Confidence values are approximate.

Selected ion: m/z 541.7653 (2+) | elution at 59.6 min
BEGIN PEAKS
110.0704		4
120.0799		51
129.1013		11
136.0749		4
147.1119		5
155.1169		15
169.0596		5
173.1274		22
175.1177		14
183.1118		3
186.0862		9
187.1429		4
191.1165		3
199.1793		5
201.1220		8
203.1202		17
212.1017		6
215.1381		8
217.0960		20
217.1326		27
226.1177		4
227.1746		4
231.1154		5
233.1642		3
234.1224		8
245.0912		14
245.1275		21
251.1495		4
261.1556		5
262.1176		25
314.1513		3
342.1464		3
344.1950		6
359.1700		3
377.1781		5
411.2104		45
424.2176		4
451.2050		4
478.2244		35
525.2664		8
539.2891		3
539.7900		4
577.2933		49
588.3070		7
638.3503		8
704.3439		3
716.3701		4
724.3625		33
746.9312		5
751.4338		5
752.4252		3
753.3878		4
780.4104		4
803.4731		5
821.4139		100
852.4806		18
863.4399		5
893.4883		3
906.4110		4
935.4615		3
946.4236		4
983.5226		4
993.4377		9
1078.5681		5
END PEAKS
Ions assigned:
  120.0799 imm(F)
  173.1274 internal VT-CO
  175.1177 y1
  183.1118 internal VT-H2O
  201.1220 internal VT
  212.1017 internal NP
  217.1326 internal PF-CO
  234.1224 a2
  245.0912 b2-NH3
  245.1275 internal PF
  262.1176 b2
  342.1464 b3-NH3
  344.1950 internal PFV
  359.1700 b3
  377.1781 y3
  411.2104 y7++
  478.2244 y4
  577.2933 y5
  724.3625 y6
  821.4139 y7
  935.4615 y8
Hits:
  FNPFVTSDR	99%
PTMs: none
Elemental formula: C49H71N13O15
Theoretical neutral mass: 1081.5193 Da
Share of listed intensity explained: 65%
Backbone bonds with an ion: 7 of 8
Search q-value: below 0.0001
Stretches of unproven order: S7-D8
Looks chimeric with: VMTLITYNK, charge 2, m/z 541.80; its peaks: y1 147.1119, b2 231.1154, y2 261.1556, y3 424.2176, y4 525.2664, y5 638.3503, y6 751.4338, y7 852.4806, y8 983.5226

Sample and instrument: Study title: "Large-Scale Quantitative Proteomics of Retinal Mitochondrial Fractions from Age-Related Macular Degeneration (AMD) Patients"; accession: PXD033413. Taxonomy: Homo sapiens. Sample conditions: material: retinal pigment epithelium, organelle-enriched fraction; clinical group: no AMD (Minnesota Grading System stage 1). The protein sample was treated with trypsin for digestion. Data were collected on Orbitrap Fusion Lumos.